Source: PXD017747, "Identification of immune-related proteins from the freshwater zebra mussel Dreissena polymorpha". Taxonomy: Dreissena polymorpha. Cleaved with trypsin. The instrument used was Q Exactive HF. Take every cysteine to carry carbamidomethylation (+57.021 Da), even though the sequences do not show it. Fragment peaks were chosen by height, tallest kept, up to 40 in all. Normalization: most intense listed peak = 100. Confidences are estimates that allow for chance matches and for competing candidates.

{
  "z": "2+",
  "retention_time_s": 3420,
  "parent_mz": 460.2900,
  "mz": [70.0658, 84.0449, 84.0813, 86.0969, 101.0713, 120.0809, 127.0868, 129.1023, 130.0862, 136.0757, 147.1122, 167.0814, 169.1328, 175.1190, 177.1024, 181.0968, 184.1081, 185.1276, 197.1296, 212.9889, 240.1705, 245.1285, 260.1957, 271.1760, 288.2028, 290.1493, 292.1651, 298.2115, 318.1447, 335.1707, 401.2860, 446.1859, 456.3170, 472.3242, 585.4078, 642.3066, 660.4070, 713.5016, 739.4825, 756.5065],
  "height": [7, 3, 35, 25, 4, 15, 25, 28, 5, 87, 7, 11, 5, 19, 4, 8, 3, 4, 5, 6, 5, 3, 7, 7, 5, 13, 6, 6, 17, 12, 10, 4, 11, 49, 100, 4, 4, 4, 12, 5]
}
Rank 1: YK[Carbamyl]IALIR 90%
Mods: carbamylation on K2
Chemical formula: C43H74N12O10
Error: +0.4 ppm
Intensity explained: 61%
Cleavages seen: 6 of 6
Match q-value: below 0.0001
Protein's organism: Dreissena polymorpha
Observed mass: 918.565 Da
Fragment matches:
86.0969  imm. L/I
136.0757  imm. Y
175.1190  y1
185.1276  internal IA
271.1760  y2-NH3
288.2028  y2
298.2115  internal IAL
318.1447  b2-NH3
335.1707  b2
401.2860  y3
472.3242  y4
585.4078  y5
739.4825  y6-NH3
756.5065  y6